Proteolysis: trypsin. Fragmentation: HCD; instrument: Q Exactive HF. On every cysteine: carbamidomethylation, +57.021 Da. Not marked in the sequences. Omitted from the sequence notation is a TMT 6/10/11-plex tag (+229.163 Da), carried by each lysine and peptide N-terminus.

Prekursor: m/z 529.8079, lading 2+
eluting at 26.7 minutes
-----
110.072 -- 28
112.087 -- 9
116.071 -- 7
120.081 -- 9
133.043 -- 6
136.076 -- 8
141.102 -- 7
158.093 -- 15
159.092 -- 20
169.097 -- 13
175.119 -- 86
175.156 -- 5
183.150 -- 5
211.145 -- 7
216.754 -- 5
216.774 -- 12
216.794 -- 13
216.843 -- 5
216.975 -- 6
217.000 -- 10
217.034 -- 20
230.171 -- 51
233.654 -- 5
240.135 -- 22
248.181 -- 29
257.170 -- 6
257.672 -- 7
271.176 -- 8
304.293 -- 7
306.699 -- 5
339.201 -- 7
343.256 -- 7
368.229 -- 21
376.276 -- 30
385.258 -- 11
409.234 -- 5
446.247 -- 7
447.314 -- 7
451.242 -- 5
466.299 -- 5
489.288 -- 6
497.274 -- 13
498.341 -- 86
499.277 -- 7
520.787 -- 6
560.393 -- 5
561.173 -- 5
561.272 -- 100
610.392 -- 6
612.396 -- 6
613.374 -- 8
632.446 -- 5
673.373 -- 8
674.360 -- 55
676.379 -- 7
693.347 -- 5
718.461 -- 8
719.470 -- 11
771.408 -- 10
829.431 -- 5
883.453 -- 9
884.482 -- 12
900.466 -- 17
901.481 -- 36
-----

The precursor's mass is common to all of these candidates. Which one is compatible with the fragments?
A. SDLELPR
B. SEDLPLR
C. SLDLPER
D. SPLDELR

B, SEDLPLR. b and y ions matched to peaks: 4 for A, 9 for B, 2 for C and 3 for D.

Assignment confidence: 0.95
Annotated peaks: 112.087 R-NH3 immonium, 158.093 y(1)-NH3+, 175.119 y(1)+, 183.150 LP-CO internal, 211.145 LP internal, 230.171 intact tag, 271.176 y(2)-NH3+, 368.229 y(3)-NH3+, 385.258 y(3)+, 446.247 b(2)+, 498.341 y(4)+, 561.272 b(3)+, 613.374 y(5)+, 674.360 b(4)+, 771.408 b(5)+, 884.482 b(6)+